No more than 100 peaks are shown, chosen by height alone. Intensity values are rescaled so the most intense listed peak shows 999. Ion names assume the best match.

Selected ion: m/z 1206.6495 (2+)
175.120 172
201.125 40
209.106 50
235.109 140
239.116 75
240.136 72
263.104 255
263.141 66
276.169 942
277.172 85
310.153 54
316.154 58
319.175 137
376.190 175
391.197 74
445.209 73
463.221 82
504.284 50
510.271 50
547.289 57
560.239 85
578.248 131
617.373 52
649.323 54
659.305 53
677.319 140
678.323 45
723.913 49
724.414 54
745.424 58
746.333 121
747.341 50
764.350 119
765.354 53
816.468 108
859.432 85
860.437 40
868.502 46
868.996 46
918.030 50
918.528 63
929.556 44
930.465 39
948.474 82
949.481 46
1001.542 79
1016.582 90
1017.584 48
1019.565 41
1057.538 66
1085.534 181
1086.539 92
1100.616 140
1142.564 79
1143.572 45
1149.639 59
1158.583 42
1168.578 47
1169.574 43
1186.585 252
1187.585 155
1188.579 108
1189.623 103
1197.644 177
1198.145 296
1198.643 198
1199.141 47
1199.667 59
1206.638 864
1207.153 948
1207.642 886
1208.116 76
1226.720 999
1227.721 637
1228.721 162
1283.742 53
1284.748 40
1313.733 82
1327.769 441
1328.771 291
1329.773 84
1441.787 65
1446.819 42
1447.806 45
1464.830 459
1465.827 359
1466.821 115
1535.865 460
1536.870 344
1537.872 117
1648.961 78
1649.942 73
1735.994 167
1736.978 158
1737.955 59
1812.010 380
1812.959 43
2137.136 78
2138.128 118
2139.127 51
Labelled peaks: y1 = 175.12, y2 = 276.17, y3 = 391.20, y4 = 504.28, y5 = 617.37, y6 = 745.42, y7 = 816.47, y8 = 929.56, y9 = 1016.58, y11 = 1226.72, y12 = 1327.77, y13 = 1464.83, y14 = 1535.87, y15 = 1648.96, y16 = 1735.99, y16(2+) = 868.50, y17(2+) = 918.03, b2 = 263.10, b3 = 376.19, b4 = 463.22, b5 = 578.25, b6 = 677.32, b7 = 764.35, b9 = 948.47, b10 = 1085.53, b11 = 1186.59, b20 = 2137.14, y13-H2O = 1446.82, y13-NH3 = 1447.81, y13-H2O(2+) = 723.91, b4-H2O = 445.21, b5-H2O = 560.24, b6-H2O = 659.31, b8-H2O = 859.43, b9-H2O = 930.47, b11-H2O = 1168.58, a2 = 235.11, a6 = 649.32, a10 = 1057.54, a11 = 1158.58, precursor-H2O(2+) = 1197.64, precursor-NH3(2+) = 1198.15, int LS = 201.13, int AH = 209.11, int HT = 239.12, int AHT = 310.15, int LSD = 316.15, y2 iso1 = 277.17, b6 iso1 = 678.32, y13-H2O(2+) iso1 = 724.41, b7 iso1 = 765.35, b8-H2O iso1 = 860.44, y16(2+) iso1 = 869.00, y17(2+) iso1 = 918.53, b9 iso1 = 949.48, y9 iso1 = 1017.58, b10 iso1 = 1086.54, b11-H2O iso1 = 1169.57, b11 iso1 = 1187.59, b11 iso2 = 1188.58, precursor-NH3(2+) iso1 = 1198.64, precursor-NH3(2+) iso2 = 1199.14, y11 iso1 = 1227.72, y11 iso2 = 1228.72, y12 iso1 = 1328.77, y12 iso2 = 1329.77, y13 iso1 = 1465.83, y13 iso2 = 1466.82, y14 iso1 = 1536.87, y14 iso2 = 1537.87, b20 iso1 = 2138.13, b20 iso2 = 2139.13
Candidates, best first: {"DFLSDVSIAHTPLSLAQLLDTR": "very high"}
PTMs: none | Chemical formula: C107H174N28O35 | Matched intensity: 69% | Bond coverage: 19 of 21 | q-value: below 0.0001 | Source protein: Transferrin (692564, O97158) | Position in protein: 611-632 | Residues whose order the peaks leave open: D1-F2, P12-L13

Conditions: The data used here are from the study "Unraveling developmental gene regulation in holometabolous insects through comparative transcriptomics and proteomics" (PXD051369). Sample from Bombyx mori. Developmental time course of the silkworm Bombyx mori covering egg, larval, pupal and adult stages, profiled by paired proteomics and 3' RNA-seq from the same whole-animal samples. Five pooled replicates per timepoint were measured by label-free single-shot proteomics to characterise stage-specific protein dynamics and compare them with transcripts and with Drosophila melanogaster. Sample conditions: material: whole animal; time: egg, freshly laid (white); stage: egg. Peptides were generated by digestion with trypsin. The peptide ions were fragmented by HCD; the mass spectrometer was Orbitrap Exploris 480.